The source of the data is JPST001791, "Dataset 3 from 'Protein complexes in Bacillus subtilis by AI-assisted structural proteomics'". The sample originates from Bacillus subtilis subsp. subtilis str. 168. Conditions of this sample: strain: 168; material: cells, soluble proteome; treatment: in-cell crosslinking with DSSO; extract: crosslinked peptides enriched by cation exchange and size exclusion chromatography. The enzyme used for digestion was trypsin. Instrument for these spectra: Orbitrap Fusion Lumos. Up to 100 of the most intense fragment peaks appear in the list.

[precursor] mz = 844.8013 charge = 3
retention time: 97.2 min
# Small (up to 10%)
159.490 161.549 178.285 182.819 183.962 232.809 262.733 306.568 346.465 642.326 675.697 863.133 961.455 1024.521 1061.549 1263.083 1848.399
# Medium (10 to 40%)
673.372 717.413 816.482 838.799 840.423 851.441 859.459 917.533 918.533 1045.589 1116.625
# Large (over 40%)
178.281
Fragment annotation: [(717.413, "y7"), (816.482, "y8 +V"), (917.533, "y9 +T"), (1045.589, "y10 +Q"), (1116.625, "y11 +A"), (673.372, "b12++"), (838.799, "parent-H2O+++")]
Matches: {"KTLLALYENIDAAAQTVSDIIAAK": "90%"}
Modified residues: none
Elemental formula: C113H190N28O37
Share of listed intensity explained: 24%
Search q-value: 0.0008
Observed mass: 2531.382 Da
Stretches of unproven order: K1-A12, S18-K24